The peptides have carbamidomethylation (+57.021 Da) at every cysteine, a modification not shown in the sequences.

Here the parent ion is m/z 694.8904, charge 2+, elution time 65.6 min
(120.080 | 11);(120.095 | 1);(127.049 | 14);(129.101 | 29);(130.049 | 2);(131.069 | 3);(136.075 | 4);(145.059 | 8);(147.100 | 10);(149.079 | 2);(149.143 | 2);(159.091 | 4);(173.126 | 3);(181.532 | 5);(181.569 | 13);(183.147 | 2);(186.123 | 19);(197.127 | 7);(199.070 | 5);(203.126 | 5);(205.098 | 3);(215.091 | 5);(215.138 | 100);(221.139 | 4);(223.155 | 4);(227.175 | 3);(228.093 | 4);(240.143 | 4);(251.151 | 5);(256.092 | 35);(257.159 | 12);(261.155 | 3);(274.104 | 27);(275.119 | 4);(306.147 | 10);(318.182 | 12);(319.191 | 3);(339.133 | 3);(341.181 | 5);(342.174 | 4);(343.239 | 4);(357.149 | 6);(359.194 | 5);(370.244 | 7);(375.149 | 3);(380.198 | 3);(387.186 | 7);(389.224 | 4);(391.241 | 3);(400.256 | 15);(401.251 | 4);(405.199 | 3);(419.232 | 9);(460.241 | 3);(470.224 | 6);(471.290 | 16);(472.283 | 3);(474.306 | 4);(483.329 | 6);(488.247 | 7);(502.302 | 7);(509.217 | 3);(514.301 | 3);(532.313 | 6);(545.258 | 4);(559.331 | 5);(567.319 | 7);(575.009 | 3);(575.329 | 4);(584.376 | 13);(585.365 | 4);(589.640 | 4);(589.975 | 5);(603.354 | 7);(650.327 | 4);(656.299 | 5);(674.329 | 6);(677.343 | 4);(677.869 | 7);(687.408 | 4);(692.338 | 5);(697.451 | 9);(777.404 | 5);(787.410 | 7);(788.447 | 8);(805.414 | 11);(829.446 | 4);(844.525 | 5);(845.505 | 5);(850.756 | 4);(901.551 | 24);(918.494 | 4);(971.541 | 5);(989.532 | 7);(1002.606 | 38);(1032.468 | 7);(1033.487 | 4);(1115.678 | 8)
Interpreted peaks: [(215.138, "y2 +PV"), (343.239, "y3 +K"), (400.256, "y4 +G"), (471.290, "y5 +A"), (584.376, "y6 +L"), (697.451, "y7 +L"), (844.525, "y8 +F"), (901.551, "y9 +G"), (1002.606, "y10 +T"), (1115.678, "y11 +I"), (145.059, "b2 +GS"), (274.104, "b3 +E"), (387.186, "b4 +I"), (545.258, "b6 +TG"), (692.338, "b7 +F"), (805.414, "b8 +L"), (918.494, "b9 +L"), (989.532, "b10 +A"), (197.127, "y2-H2O"), (127.049, "b2-H2O"), (256.092, "b3-H2O"), (470.224, "b5-H2O"), (787.410, "b8-H2O"), (359.194, "a4"), (186.123, "internal GK"), (205.098, "internal GF"), (227.175, "internal LL"), (257.159, "internal AGK"), (306.147, "internal TGF"), (318.182, "internal GFL"), (370.244, "internal LAGK"), (419.232, "internal ITGF"), (120.080, "imm F")]
What it could be:
  GSEITGFLLAGKPV	0.99
PTMs: none
Molecular formula: C64H105N15O19
Matched intensity: 59%
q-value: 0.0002
Order taken from the database: G1-S2, P13-V14

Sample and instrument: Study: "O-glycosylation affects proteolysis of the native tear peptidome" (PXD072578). The sample under study is from Homo sapiens. Recorded for this sample: material: tear fluid; extract: endogenous peptides (10 kDa filtrate). Which protease was used? None; the peptides were measured undigested. Fragmentation was carried out by HCD, with Orbitrap Eclipse as the instrument.